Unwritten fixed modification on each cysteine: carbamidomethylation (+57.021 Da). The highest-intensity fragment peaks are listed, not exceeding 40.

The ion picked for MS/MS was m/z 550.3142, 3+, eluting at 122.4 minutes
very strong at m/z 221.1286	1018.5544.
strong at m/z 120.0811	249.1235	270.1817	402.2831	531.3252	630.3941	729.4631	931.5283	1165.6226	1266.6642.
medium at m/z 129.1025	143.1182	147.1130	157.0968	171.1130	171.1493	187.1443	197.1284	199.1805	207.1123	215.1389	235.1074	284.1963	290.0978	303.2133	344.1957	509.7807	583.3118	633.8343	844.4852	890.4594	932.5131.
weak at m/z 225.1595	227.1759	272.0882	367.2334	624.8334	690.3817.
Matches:
  VGIITFSSDVVEVRK, firm
Formula: C74H125N19O23
Calculated mass: 1647.9196 Da
Mass error: +0.7 ppm
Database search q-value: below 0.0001
Taxon: Caenorhabditis elegans
Measured neutral mass: 1647.921 Da
Interpreted peaks: {"int. TF-CO": 221.1286, "y9": 1018.5544, "Imm-F": 120.0811, "y5": 630.3941, "y8": 931.5283, "b3": 270.1817, "y3": 402.2831, "y11": 1266.6642, "y10": 1165.6226, "y6": 729.4631, "y4": 531.3252, "int. TF": 249.1235, "y7": 844.4852, "int. IT": 215.1389, "int. II-CO": 199.1805, "y11²⁺": 633.8343, "int. IT-CO": 187.1443, "y10²⁺": 583.3118, "b2": 157.0968, "a2": 129.1025, "int. GI-CO": 143.1182, "y9²⁺": 509.7807, "y1": 147.1130, "int. GI": 171.1130, "int. IT-H2O": 197.1284, "int. FS-CO": 207.1123, "int. FS": 235.1074, "y2": 303.2133, "int. SSD": 290.0978, "int. GII": 284.1963, "y12²⁺": 690.3817, "int. II": 227.1759, "int. SSD-H2O": 272.0882, "y11-H2O²⁺": 624.8334}

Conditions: The study's record names Caenorhabditis elegans and Homo sapiens. Proteolysis was carried out with trypsin. Recorded with HCD fragmentation (instrument: Q Exactive HF).